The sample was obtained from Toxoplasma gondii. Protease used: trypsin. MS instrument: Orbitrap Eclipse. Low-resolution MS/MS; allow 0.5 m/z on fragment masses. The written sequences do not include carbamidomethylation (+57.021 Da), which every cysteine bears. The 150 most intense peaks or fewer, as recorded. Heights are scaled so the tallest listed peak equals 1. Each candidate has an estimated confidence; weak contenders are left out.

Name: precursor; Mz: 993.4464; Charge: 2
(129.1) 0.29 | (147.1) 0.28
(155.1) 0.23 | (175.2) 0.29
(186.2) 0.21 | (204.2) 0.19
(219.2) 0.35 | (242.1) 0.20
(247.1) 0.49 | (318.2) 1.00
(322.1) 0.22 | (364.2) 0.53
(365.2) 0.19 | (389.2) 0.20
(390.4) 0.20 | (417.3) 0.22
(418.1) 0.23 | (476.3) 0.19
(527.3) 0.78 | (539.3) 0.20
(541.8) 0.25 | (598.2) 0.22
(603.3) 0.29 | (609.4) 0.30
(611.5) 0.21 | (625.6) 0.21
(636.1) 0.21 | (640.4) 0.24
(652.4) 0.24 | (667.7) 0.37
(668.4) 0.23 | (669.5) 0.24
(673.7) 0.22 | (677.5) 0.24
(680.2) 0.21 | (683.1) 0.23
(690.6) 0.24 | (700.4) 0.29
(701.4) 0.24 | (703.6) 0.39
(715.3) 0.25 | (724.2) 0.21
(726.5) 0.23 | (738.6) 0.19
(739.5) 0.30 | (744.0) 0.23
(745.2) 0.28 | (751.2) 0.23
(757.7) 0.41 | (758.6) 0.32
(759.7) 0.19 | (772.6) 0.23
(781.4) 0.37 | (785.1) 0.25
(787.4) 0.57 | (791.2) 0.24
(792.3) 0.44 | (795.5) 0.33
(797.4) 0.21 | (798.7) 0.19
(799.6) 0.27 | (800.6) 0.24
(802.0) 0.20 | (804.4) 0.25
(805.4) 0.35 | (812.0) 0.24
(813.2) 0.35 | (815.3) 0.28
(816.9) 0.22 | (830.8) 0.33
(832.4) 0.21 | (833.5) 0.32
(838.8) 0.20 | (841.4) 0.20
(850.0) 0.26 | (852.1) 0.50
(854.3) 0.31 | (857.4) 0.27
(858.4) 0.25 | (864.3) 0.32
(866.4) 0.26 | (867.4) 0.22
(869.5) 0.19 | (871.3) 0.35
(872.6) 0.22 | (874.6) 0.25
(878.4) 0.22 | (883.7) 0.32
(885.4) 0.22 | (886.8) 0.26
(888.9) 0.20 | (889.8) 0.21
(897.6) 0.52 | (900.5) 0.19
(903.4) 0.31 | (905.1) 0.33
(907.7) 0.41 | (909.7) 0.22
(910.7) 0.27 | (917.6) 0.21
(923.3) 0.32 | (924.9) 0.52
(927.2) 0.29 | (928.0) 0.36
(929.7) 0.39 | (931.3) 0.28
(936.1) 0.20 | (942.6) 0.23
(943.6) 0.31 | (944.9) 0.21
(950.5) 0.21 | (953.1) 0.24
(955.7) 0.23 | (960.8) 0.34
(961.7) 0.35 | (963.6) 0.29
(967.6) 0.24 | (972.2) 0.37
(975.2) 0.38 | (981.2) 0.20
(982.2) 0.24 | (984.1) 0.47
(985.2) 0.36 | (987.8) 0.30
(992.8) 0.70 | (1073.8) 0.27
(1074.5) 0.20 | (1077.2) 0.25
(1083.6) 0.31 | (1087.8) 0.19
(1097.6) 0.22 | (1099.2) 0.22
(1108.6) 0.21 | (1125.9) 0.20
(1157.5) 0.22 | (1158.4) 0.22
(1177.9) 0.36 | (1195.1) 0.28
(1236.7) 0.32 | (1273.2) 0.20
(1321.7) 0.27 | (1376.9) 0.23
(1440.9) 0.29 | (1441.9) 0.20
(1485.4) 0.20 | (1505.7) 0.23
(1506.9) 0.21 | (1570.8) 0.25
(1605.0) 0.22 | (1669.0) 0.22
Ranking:
#1 M(+15.99)VAVEGM(+15.99)YTGQFIYCGK (99%)
Modified residues: oxidation on M1 and oxidation on M7; Chemical formula: C87H132N20O27S3; Monoisotopic mass: 1984.8733 Da; Mass error: +2.5 ppm; Intensity explained: 16%; Bonds covered: 11 of 16; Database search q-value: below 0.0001; Protein match: Ribosomal protein RPL8 (RPL8, A0A125YV57); Location: 76-92
Peak identities:
y1-H2O+ 129.1
y1+ 147.1
y2-H2O+ 186.2
y2+ 204.2
a2+ 219.2
b2+ 247.1
b3+ 318.2
y3+ 364.2
y3+ 13C 365.2
a4+ 389.2
b4+ 417.3
y4+ 527.3
b6+ 603.3
y5+ 640.4
y6+ 787.4
p-H2O++ 984.1
y10+ 1236.7